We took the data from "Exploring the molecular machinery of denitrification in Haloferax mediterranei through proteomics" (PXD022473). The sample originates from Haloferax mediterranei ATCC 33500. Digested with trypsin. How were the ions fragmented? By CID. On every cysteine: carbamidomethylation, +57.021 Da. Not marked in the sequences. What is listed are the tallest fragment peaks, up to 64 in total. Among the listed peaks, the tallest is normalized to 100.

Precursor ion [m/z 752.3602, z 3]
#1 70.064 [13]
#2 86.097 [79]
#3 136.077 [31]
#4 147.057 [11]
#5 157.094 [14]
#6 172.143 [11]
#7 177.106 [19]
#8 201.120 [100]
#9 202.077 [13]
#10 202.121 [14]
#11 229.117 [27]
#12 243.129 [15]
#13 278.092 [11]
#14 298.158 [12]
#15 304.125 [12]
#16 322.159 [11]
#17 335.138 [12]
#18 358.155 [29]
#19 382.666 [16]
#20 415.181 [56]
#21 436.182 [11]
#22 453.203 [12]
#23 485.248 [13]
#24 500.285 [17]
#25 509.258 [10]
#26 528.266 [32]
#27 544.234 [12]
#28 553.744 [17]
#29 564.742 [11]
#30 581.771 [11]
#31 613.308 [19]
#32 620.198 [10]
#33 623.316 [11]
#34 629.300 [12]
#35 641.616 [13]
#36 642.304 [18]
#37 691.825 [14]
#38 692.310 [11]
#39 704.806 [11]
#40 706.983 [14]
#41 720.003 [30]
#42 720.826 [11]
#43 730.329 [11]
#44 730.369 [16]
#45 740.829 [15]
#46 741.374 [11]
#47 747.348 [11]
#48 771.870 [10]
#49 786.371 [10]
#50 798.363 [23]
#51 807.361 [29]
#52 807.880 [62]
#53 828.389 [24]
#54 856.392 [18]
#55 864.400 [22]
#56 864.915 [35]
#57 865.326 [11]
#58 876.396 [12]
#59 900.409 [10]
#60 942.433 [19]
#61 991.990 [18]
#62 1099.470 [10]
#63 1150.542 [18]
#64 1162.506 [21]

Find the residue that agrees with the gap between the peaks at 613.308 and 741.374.
The two peaks differ by 128.066; this matches glutamine (Q), residue mass 128.059.

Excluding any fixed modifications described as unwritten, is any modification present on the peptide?
No modification to report.

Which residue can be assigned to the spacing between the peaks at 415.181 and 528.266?
Peak-to-peak difference 113.085; matches leucine or isoleucine (L/I), residue mass 113.084.

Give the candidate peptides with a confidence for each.
DIEGINPGPSIGYNSQQYFR 99%

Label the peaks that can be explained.
70.064 [imm P], 86.097 [imm L/I], 136.077 [imm Y], 201.120 [a2], 229.117 [b2], 243.129 [y3 2+], 358.155 [b3], 415.181 [b4], 485.248 [y3], 528.266 [b5], 581.771 [y9 2+], 613.308 [y4], 629.300 [y10-H2O 2+], 642.304 [b6], 741.374 [y5], 828.389 [y6], 864.400 [y15 2+], 876.396 [b9-NH3], 942.433 [y7], 1162.506 [y9]